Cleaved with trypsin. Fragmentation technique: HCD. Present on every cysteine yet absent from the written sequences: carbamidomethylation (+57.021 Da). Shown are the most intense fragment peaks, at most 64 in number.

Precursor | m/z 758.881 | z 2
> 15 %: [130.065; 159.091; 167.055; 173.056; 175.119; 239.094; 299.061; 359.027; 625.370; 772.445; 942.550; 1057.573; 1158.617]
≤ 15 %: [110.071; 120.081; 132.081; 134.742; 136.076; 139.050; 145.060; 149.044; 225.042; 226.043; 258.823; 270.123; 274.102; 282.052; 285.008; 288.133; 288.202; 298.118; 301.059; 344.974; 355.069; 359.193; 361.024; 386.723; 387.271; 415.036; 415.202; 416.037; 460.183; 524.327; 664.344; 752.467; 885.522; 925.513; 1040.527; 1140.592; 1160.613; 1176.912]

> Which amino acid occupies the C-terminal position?
Arginine (R)

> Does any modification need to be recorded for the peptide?
Yes, carbamylation on the N-terminus.

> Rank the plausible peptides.
(carb)-EWTDGLFTHVLR [very high]

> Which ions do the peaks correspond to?
175.12  y(1)
288.20  y(2)
387.27  y(3)
524.33  y(4)
625.37  y(5)
772.45  y(6)
386.72  y(6)++
885.52  y(7)
942.55  y(8)
1057.57  y(9)
1158.62  y(10)
173.06  b(1)
460.18  b(3)
925.51  y(8)-NH3
664.34  y(11)-NH3++
145.06  a(1)
270.12  internal WT-H2O
274.10  internal TDG
288.13  internal WT
110.07  immonium H
120.08  immonium F
159.09  immonium W

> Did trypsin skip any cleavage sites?
No.